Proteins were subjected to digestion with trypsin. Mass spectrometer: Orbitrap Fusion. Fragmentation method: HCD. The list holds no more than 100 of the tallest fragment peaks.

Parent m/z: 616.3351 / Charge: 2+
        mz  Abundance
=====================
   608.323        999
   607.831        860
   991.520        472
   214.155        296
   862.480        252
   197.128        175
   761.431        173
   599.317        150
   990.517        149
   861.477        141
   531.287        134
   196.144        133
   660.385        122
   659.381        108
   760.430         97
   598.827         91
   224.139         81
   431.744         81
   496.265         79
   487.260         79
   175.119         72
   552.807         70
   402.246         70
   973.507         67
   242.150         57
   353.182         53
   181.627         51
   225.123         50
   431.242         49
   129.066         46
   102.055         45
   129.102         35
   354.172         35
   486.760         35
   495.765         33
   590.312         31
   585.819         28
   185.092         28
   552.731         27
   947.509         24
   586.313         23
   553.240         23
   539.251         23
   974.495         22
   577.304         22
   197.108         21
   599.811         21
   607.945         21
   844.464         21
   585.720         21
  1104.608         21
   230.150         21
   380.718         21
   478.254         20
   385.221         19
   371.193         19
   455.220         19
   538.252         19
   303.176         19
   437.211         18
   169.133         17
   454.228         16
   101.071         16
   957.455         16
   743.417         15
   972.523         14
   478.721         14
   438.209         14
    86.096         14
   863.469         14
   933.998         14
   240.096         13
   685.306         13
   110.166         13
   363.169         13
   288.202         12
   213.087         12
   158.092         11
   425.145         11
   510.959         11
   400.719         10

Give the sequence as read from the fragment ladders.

Neutral precursor mass: 1230.656 Da, from m/z 616.3351 at charge 2+.

y series, C-terminal residue first, counted from water plus a proton (19.018):
y1 175.119: +156.101 = R
y2 288.202: +113.083 = L/I
y3 402.246: +114.044 = N
y4 531.287: +129.041 = E
y5 659.381: +128.094 = K
y6 760.430: +101.049 = T
y7 861.477: +101.047 = T
y8 990.517: +129.040 = E
Gap from the last y ion to MH+: 241.15 = a gap, perhaps L/I + Q

From the N-terminus, the b series, with one proton (1.007) as its origin:
b2 242.150: +241.143 = a gap, perhaps L/I + Q
b3 371.193: +129.043 = E

What the steps support is (241.143 Da)ETTKENLR; they leave the rest open. L is written for L/I.

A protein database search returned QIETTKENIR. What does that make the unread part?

The gap of 241.143 is QI, calculated 241.143.
The whole peptide comes to 1230.657 Da, against 1230.656 measured.

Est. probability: 99%
Annotated peaks: 86.10 = imm. L/I | 101.07 = a1 | 102.06 = imm. E | 158.09 = y1-NH3 | 175.12 = y1 | 214.16 = a2 | 224.14 = b2-H2O | 225.12 = b2-NH3 | 230.15 = internal TK | 242.15 = b2 | 288.20 = y2 | 353.18 = b3-H2O | 371.19 = b3 | 380.72 = y6^2 | 385.22 = y3-NH3 | 402.25 = y3 | 431.24 = y7^2 | 454.23 = b4-H2O | 486.76 = y8-H2O^2 | 495.77 = y8^2 | 531.29 = y4 | 659.38 = y5 | 760.43 = y6 | 861.48 = y7 | 990.52 = y8